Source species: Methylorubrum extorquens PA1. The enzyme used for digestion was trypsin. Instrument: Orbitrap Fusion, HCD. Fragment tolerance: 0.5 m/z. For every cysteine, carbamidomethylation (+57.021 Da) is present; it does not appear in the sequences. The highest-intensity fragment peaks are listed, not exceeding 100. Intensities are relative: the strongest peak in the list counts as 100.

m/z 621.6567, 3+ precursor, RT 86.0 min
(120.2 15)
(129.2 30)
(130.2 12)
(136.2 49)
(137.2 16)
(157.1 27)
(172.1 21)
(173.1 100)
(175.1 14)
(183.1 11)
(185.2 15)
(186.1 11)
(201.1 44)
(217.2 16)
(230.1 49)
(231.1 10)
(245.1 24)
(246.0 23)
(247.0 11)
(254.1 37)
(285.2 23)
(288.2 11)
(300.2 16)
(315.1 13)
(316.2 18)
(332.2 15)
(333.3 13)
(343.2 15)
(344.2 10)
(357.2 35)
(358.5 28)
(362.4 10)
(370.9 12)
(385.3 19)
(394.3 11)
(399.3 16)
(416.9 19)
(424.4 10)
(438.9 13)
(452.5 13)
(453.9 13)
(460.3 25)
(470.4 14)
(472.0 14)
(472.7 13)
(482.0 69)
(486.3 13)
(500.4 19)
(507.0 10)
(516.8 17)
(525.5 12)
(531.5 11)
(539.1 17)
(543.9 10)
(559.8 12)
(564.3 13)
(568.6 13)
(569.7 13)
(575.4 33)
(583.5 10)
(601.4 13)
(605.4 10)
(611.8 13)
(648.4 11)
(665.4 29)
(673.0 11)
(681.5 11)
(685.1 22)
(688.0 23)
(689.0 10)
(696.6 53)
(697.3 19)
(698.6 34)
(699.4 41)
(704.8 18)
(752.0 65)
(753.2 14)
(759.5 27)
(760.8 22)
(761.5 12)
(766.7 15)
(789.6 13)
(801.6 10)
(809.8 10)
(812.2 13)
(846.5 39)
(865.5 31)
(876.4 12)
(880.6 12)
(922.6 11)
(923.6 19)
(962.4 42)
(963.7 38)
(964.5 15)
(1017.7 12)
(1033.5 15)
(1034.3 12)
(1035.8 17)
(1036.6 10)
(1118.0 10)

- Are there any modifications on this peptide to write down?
  Modified: yes (carbamylation on the N-terminus).

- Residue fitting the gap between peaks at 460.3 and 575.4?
  The spacing comes out at 115.1. That corresponds to aspartate (D), residue mass 115.0.

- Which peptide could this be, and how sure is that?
  [+43.0058]-EGLEPMKLYAIDEAIK (prob. 0.90)

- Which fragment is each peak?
  460.3 y4, 575.4 y5, 759.5 y7, 922.6 y8, 696.6 y12^2+, 173.1 b1, 230.1 b2, 343.2 b3, 129.2 y1-H2O, 136.2 imm(Y)

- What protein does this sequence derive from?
  Large ribosomal subunit protein uL1 (rplA, A9W8M1), residues 13 to 28.

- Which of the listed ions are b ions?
  b1, b2 and b3.